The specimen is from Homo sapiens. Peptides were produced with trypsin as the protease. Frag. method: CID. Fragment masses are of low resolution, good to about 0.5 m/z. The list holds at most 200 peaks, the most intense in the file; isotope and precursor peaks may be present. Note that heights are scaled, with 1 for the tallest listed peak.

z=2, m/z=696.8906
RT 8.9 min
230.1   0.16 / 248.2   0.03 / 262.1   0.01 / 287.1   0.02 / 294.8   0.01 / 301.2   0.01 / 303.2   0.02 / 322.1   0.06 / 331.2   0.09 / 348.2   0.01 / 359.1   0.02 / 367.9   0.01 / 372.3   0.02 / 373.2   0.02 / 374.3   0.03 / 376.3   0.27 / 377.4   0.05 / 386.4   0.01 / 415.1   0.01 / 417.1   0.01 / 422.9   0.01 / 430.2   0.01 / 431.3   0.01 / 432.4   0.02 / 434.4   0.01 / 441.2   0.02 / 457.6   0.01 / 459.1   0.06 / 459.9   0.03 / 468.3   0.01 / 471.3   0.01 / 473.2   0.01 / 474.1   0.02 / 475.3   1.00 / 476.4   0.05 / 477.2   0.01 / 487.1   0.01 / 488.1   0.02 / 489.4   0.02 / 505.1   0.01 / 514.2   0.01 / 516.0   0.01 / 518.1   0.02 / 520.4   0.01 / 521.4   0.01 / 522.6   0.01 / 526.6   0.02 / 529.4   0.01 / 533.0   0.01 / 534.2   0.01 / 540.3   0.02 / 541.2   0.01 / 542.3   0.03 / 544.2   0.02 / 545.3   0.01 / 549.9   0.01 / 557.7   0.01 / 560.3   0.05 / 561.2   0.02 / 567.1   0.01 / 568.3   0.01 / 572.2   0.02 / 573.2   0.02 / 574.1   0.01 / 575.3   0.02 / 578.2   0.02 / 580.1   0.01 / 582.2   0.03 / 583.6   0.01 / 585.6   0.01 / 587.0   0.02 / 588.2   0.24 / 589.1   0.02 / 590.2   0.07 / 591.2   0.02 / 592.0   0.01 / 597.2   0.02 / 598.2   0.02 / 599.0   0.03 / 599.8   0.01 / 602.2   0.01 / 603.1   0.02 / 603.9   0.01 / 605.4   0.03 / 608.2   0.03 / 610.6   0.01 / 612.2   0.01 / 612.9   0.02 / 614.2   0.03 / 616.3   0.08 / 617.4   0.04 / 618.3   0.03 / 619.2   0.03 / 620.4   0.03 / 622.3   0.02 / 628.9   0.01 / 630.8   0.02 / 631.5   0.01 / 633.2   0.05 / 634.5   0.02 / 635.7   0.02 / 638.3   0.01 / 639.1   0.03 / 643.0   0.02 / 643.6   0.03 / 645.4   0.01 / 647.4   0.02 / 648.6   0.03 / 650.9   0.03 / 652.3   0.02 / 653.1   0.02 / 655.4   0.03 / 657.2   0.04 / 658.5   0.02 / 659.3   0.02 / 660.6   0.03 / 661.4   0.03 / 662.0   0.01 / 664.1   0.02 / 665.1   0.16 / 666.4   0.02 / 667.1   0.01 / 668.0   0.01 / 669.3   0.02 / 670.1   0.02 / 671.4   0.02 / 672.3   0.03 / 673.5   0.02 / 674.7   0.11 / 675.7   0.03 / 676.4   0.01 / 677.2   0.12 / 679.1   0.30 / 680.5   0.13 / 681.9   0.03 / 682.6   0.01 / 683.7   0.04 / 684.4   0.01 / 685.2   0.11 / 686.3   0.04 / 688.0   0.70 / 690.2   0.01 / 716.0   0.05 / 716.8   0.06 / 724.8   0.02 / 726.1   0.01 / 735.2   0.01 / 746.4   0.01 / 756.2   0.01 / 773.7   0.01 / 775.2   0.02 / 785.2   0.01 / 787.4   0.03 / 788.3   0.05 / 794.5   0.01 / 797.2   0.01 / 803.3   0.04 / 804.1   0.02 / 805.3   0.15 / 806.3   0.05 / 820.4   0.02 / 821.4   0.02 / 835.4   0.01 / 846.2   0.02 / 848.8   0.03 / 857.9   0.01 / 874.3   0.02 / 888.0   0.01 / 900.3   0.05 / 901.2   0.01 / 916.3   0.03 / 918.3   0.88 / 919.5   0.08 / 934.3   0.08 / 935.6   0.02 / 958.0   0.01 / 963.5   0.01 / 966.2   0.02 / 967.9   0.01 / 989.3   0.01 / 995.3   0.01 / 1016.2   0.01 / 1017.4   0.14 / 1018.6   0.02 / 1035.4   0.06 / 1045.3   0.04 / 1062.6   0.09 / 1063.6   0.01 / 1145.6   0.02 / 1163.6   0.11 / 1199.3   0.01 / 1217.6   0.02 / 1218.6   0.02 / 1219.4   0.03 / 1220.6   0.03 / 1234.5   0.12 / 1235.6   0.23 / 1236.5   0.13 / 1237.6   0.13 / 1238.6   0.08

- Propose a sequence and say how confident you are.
  [TMT6plex]-TQEQSDVK[TMT6plex] (very high)

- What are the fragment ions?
  b_1 331.2 | y_1 376.3 | y_1 13C 377.4 | b_2 459.1 | y_2 475.3 | y_2 13C 476.4 | a_3 560.3 | b_3 588.2 | b_3 13C 589.1 | y_3 590.2 | y_3 13C 591.2 | y_4 677.2 | precursor-H2O²⁺ 688.0 | y_5-H2O 787.4 | b_5 803.3 | b_5 13C 804.1 | y_5 805.3 | y_5 13C 806.3 | b_6-H2O 900.3 | b_6-H2O 13C 901.2 | y_6-H2O 916.3 | b_6 918.3 | b_6 13C 919.5 | b_7 1017.4 | b_7 13C 1018.6 | y_7 1062.6 | y_7 13C 1063.6

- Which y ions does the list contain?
  y1, y2, y3, y4, y5 and y7.

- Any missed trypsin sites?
  Count: 0.

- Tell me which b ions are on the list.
  b1, b2, b3, b5, b6 and b7.

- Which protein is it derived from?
  Zinc transporter ZIP10 (SLC39A10, Q9ULF5), residues 220 to 227.